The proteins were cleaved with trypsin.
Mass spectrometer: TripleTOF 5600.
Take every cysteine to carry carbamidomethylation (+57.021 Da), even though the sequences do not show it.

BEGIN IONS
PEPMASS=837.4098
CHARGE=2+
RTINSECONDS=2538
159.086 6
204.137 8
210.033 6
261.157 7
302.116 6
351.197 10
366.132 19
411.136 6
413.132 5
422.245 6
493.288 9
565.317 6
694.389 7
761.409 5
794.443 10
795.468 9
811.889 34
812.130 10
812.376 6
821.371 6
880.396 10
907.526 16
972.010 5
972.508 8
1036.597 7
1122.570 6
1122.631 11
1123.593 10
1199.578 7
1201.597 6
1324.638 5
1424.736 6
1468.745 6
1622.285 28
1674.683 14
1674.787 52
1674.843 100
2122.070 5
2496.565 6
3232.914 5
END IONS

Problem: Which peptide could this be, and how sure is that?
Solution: SYDWSQITTVAAFGK (prob. 0.99)

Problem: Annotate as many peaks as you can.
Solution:
204.137	y2
351.197	y3
366.132	b3
422.245	y4
493.288	y5
794.443	y8
880.396	b7
907.526	y9
1122.631	y11

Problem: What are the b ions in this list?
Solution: b3 and b7.